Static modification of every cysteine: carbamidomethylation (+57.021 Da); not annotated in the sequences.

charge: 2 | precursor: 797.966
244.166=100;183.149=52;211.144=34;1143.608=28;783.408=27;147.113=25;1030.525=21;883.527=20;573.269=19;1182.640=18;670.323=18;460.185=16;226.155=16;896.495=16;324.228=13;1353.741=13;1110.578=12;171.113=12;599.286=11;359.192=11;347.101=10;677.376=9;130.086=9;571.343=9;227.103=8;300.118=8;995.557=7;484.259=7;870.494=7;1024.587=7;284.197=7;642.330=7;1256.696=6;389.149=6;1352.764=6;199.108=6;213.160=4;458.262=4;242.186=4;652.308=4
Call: KLPIICDAILVDPK 99%
Intensity explained: 71%
Bonds covered: 10 of 13
Measured neutral mass: 1593.917 Da
Order not shown by the fragments: K1-L2, D7-I9
Annotation:
244.166=100 y2;183.149=52 int. LP-CO;211.144=34 int. LP;1143.608=28 y10;783.408=27 ?;147.113=25 y1;1030.525=21 y9;883.527=20 ?;573.269=19 ?;1182.640=18 ?;670.323=18 int. PIICDA;460.185=16 int. ICDA;226.155=16 y2-H2O;896.495=16 ?;324.228=13 int. LPI;1353.741=13 y12;1110.578=12 ?;171.113=12 ?;599.286=11 int. PIICD;359.192=11 y3;347.101=10 int. CDA;677.376=9 y12^2;130.086=9 y1-NH3;571.343=9 y5;227.103=8 ?;300.118=8 ?;995.557=7 ?;484.259=7 int. PIIC;870.494=7 y8;1024.587=7 b9;284.197=7 ?;642.330=7 ?;1256.696=6 y11;389.149=6 int. ICD;1352.764=6 ?;199.108=6 ?;213.160=4 int. LV;458.262=4 y4;242.186=4 b2;652.308=4 ?

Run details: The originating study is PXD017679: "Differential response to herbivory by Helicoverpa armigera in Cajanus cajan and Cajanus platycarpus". The sample under study is from Cajanus cajan. Conditions of this sample: material: leaf. The proteins had been digested by trypsin. Acquired on Q Exactive HF.